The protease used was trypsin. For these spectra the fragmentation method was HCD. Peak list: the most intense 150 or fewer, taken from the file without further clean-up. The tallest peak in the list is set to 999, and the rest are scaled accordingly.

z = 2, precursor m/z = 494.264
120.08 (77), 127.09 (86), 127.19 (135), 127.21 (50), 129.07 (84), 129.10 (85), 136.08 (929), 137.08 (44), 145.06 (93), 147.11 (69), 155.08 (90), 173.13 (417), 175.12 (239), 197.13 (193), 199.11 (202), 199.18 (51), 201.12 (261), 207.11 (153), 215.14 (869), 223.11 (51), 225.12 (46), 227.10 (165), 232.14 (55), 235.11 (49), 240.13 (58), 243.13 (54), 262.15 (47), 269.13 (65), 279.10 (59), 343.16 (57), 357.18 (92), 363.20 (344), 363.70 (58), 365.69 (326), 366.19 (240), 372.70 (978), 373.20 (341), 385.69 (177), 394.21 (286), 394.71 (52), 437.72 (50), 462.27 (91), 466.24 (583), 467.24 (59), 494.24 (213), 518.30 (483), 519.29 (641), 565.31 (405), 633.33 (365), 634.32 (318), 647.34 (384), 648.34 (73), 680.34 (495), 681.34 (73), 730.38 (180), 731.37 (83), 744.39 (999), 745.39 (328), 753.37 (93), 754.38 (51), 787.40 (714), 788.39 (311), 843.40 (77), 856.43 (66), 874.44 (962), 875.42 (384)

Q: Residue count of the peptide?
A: The peptide is 10 residues long.

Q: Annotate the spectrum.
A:
y1 +R	175.12
y2 +S	262.15
y3 +T	363.20
y4 +V	462.27
y5 +G	519.29
y6 +N	633.33
y7 +P	730.38
y7²⁺	365.69
y8 +G	787.40
y8²⁺	394.21
y9 +S	874.44
y9²⁺	437.72
b2 +IS	201.12
y7-NH3²⁺	357.18
y8-NH3²⁺	385.69
y9-H2O	856.43
b3-H2O	240.13
a2	173.13
int GPN	269.13
y7²⁺+i	366.19
y8²⁺+i	394.71

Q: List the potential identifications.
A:
1. ISGPNGVTSR - very high, 99%

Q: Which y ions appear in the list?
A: y1, y2, y3, y4, y5, y6, y7, y8 and y9.

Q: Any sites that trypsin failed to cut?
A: The peptide contains none.

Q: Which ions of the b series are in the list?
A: b2.